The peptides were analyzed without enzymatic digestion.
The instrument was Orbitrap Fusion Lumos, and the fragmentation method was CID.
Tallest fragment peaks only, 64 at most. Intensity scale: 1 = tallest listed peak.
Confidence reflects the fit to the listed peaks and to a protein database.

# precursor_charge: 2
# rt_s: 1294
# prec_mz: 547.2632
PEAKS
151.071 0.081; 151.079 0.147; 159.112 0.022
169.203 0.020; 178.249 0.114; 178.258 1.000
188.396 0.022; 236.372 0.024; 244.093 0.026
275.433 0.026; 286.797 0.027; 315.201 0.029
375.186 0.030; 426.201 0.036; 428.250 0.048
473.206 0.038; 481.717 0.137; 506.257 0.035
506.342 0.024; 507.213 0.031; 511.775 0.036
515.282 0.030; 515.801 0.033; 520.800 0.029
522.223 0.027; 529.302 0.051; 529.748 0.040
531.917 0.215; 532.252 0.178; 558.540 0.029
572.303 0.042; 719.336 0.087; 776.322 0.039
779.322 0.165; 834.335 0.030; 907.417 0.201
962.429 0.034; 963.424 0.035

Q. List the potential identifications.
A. SVKEQM[+15.9949]DQI
Probability: 0.99

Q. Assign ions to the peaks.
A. 375.186 y3, 522.223 y4, 779.322 y6, 907.417 y7, 315.201 b3, 572.303 b5, 719.336 b6, 962.429 b8, 481.717 b8++, 473.206 b8-NH3++, 159.112 a2, 963.424 b8 13C